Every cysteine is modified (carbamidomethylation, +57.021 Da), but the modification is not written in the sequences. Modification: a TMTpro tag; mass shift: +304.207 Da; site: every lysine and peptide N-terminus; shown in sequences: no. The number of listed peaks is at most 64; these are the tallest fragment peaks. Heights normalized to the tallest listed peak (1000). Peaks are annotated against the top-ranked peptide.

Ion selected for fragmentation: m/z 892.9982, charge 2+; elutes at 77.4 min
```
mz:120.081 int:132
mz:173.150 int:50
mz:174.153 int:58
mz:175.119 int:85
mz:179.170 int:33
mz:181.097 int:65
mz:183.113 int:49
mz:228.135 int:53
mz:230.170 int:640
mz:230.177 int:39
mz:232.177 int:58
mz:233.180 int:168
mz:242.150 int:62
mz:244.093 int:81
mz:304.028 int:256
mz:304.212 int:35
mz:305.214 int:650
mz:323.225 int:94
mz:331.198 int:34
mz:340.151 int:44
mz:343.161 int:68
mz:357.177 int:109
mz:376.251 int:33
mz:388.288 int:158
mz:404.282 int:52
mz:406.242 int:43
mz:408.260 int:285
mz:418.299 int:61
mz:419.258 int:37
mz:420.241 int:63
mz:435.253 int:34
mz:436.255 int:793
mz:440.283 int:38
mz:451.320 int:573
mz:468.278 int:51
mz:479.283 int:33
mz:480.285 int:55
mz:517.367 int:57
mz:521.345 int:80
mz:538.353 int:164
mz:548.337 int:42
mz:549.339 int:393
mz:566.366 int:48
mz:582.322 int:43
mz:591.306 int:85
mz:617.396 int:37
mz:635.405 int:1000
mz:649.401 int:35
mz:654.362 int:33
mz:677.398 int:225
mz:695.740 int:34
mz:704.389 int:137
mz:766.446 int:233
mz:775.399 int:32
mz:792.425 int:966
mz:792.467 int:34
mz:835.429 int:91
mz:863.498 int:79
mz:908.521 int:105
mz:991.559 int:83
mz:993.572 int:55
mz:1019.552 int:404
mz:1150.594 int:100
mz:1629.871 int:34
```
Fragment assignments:
635.41,y3
792.43,b4
436.26,b1
305.21,tag ion
451.32,y1
1019.55,b6
549.34,b2
408.26,a1
766.45,y4
677.40,b3
538.35,y2
357.18,internal LQD
1150.59,b7
991.56,a6
244.09,internal QD
521.35,a2
343.16,internal QDV
242.15,internal LQ
993.57,y6
228.14,internal VQ
617.40,y3-H2O
649.40,a3
775.40,b4-NH3
Leading candidate: MLQDVQMPSK (prob. 99%)
Molecular formula: C65[13C]14H135N15[15N]4O22S2 | Mass error: -0.2 ppm | Intensity explained: 66% | From protein: Dipeptidyl peptidase 4 (Dpp4, P14740) | Location: 504-513 | Protein's organism: Rattus norvegicus | Measured neutral mass: 1783.982 Da

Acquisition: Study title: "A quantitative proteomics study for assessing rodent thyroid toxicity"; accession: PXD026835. Source species: Rattus norvegicus. Sample conditions: strain: Wistar (RjHan:WI), male; material: liver; fraction: 1. The protein sample was treated with trypsin for digestion. These are HCD spectra acquired on Q Exactive HF.